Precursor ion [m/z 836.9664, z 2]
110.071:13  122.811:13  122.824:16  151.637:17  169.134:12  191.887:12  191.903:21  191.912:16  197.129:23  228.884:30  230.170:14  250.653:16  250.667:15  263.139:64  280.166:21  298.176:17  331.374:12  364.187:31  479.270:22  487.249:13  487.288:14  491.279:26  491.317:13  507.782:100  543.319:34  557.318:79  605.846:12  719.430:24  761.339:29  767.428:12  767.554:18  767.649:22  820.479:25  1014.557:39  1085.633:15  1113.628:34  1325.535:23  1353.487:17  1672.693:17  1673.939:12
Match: [+229.1629]-TFLQTHGVPVTPF
Confidence: firm
Other possibilities: n/a
Calculated mass: 1671.9187 Da
Precursor error: -0.3 ppm
Explained intensity: 57%
Cleavages seen: 8 of 12
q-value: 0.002
Protein match: N5-carboxyaminoimidazole ribonucleotide synthase (purK, A0A7Y7QFH0)
Location: 112-124
Termini: one end was not made by the enzyme
Order not fixed by the main ion series: T1-Q4, P12-F13
Ion assignments: 110.071 is immonium H, 169.134 is int. VP-28, 197.129 is int. VP, 230.170 is tag ion, 263.139 is y2, 280.166 is int. PVT-18, 298.176 is int. PVT, 364.187 is y3, 479.270 is b6^2+, 507.782 is b7^2+, 557.318 is b8^2+, 605.846 is b9^2+, 719.430 is b4, 820.479 is b5, 1014.557 is b7, 1085.633 is a8, 1113.628 is b8

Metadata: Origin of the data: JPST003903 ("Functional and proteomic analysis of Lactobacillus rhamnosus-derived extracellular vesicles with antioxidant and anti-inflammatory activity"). The sample analysed here came from Lacticaseibacillus rhamnosus. Experimental condition: strain: BS-Pro-8 (KCTC 15876BP); material: bacterial vesicles (extracellular vesicles and cell-derived vesicles, pooled); method: TMT 6-plex, nano-LC C18, Orbitrap Exploris 480; tmt channels: extracellular vesicles and cell-derived vesicles. The digesting enzyme was trypsin. Precursors were fragmented using HCD.